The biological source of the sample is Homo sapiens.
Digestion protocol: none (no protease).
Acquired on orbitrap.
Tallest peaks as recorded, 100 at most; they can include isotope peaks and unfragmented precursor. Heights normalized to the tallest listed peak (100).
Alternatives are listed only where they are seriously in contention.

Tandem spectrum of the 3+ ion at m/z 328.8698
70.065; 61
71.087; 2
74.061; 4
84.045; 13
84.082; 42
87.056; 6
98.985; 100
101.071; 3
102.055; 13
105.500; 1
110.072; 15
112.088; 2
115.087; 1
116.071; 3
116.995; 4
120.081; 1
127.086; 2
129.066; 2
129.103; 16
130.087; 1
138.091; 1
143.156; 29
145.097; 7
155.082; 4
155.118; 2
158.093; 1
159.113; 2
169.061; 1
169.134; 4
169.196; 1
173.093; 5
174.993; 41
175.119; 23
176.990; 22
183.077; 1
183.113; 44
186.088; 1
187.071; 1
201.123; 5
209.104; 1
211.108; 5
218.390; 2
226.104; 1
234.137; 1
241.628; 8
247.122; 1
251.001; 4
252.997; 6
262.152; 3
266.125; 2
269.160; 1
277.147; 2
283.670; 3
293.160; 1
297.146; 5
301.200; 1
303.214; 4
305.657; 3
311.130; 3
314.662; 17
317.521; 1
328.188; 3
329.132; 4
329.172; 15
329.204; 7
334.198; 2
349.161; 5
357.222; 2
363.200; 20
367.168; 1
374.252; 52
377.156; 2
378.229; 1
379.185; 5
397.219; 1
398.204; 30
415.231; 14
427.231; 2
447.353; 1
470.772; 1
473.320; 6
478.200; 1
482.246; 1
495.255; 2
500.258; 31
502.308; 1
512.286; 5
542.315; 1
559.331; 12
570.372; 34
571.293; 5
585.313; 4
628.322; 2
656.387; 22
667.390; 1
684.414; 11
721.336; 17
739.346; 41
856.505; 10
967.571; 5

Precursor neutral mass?
The neutral mass is 983.588 Da, from (m/z − 1.00728) × 3.

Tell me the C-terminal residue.
Residue: arginine (R).

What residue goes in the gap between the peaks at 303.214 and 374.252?
The separation is 71.038, consistent with alanine (A) at residue mass 71.037.

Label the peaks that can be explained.
175.119 → y1 +R
303.214 → y2 +K
374.252 → y3 +A
473.320 → y4 +V
570.372 → y5 +P
684.414 → y6 +N
378.229 → y7^2+ +A
856.505 → y8 +T
415.231 → b4
512.286 → b5 +P
158.093 → y1-NH3
357.222 → y3-NH3
667.390 → y6-NH3
334.198 → y6-NH3^2+
397.219 → b4-H2O
398.204 → b4-NH3
495.255 → b5-NH3
70.065 → immonium P
74.061 → immonium T
84.082 → immonium K-NH3
87.056 → immonium N
112.088 → immonium R-NH3

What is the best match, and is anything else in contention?
KTANPVAKR [99%]

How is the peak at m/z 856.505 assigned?
m/z 856.505 = y8; the last 8 residues (TANPVAKR), charge 1+.

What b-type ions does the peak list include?
b4 and b5.